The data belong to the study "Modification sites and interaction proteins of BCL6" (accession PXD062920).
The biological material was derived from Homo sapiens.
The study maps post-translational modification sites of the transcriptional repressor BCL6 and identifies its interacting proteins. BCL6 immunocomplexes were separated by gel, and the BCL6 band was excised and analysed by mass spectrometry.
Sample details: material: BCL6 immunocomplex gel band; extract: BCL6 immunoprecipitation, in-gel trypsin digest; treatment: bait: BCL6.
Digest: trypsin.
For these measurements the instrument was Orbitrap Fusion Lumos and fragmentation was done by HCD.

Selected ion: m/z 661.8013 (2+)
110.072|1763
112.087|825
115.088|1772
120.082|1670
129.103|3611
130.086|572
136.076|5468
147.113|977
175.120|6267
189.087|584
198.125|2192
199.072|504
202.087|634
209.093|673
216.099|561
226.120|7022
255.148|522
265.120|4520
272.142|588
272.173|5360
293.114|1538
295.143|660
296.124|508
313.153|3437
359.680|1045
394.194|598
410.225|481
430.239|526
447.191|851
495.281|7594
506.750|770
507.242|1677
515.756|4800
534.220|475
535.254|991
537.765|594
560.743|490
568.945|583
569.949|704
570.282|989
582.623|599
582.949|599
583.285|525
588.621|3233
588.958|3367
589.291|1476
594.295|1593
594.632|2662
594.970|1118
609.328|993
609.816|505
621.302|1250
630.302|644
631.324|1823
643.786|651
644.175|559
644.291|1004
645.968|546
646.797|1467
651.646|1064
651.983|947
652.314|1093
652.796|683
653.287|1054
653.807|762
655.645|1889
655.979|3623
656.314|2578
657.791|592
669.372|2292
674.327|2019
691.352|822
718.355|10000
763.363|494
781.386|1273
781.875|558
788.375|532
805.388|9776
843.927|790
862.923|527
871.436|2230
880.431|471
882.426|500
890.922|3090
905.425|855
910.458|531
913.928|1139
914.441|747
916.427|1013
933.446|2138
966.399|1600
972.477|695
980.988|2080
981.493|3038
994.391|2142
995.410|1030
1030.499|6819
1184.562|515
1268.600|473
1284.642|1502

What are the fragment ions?
* 718.36 = y6
* 805.39 = y7
* 1030.50 = y9
* 175.12 = y1
* 136.08 = Y immonium
* 272.17 = y2
* 515.76 = y9^2+
* 265.12 = a2
* 313.15 = internal PQS
* 933.45 = y8
* 507.24 = y9-17^2+
* 293.11 = b2
* 621.30 = y5
* 359.68 = y6^2+
* 916.43 = y8-17
* 447.19 = internal PGYE
* 112.09 = R-17 immonium
* 506.75 = y9-18^2+
* 652.80 = precursor-18^2+
* 295.14 = internal PQS-18
* 394.19 = y7-18^2+
* 255.15 = y2-17

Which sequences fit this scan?
YEPQSPGYEPR (confidence 99%)

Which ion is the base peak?
Ion y6 is the peak at m/z 718.355: the last 6 residues (PGYEPR), charge 1+.

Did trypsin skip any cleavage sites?
The peptide contains none.

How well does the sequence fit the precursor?
Calculated m/z: 661.8042; error: -4.4 ppm.

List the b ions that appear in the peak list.
b2.